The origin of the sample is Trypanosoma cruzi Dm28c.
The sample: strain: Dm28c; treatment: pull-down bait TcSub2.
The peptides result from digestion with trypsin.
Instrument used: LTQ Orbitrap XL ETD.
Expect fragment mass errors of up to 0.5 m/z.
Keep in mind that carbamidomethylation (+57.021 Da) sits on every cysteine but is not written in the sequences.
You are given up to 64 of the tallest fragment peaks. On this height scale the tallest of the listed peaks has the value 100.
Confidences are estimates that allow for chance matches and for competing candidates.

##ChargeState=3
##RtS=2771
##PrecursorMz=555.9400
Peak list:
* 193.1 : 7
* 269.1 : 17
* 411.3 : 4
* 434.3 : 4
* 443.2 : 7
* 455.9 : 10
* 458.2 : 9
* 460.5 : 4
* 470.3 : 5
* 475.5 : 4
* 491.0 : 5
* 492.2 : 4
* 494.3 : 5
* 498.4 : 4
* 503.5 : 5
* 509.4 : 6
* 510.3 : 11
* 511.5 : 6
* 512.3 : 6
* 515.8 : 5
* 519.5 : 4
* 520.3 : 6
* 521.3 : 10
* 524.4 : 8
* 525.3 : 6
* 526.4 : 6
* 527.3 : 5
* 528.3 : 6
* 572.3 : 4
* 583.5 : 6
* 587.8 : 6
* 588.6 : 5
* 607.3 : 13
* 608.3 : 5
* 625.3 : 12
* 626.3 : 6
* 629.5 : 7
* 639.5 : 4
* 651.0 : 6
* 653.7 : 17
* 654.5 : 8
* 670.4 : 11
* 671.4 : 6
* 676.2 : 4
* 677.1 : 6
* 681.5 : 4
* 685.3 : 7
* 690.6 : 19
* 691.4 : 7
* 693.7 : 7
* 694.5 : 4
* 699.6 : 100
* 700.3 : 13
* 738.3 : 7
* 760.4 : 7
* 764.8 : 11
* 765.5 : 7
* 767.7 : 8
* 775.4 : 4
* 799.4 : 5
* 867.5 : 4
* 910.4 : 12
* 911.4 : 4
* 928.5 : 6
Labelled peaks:
583.5: y4
670.4: y5 +S
799.4: y6 +E
928.5: y7 +T[Formyl]
521.3: y8 2+ +L
651.0: y11 2+ +TGT
699.6: y12 2+ +P
764.8: y13 2+ +M
510.3: y13 3+
269.1: b2 +HM
524.4: b5 +PTG
625.3: b6 +T
738.3: b7 +L
867.5: b8 +T[Formyl]
910.4: y7-H2O
455.9: y7-H2O 2+
690.6: y12-H2O 2+
607.3: b6-H2O
608.3: b6-H2O isotope
626.3: b6 isotope
671.4: y5 isotope
911.4: y7-H2O isotope
Best candidate: HMPTGTLT[Formyl]ESWLHK - good, 90%
PTMs: formylation on T8 | Molecular formula: C74H112N20O22S | Monoisotopic mass: 1664.7981 Da | Explained intensity: 53% | Cleavages seen: 9 of 13 | Protein's organism: Trypanosoma cruzi | Precursor neutral mass: 1664.798 Da | Order not fixed by the main ion series: T4-G5, W11-K14